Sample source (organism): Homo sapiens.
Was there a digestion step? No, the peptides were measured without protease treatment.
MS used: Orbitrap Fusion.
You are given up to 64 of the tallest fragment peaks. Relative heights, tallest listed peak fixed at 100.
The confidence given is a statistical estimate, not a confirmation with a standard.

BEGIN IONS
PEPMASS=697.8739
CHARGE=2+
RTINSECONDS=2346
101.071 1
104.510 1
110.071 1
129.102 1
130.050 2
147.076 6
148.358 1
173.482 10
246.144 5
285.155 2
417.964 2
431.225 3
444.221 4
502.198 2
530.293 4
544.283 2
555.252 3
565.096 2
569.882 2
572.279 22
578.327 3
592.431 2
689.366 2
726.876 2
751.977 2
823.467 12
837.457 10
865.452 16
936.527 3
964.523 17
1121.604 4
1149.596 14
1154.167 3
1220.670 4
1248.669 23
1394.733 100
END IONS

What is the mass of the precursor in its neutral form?
It is 1393.733 Da, since (m/z − 1.00728) × 2 gives that value.

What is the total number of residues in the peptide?
Peptide length = 13 residues.

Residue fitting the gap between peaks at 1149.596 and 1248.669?
Measured gap 99.073 versus residue mass 99.068: a match to valine (V).

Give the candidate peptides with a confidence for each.
RSAEQPPVVGQVQ
Confidence: 99%

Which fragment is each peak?
147.076 is y1, 246.144 is y2, 431.225 is y4, 530.293 is y5, 823.467 is y8, 444.221 is b4, 572.279 is b5, 865.452 is b8, 964.523 is b9, 1149.596 is b11, 1248.669 is b12, 130.050 is y1-NH3, 555.252 is b5-NH3, 544.283 is a5, 837.457 is a8, 936.527 is a9, 1121.604 is a11, 1220.670 is a12, 689.366 is p-NH3²⁺, 1394.733 is p, 285.155 is internal VGQ, 578.327 is internal PPVVGQ, 101.071 is Q immonium

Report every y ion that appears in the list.
y1, y2, y4, y5 and y8.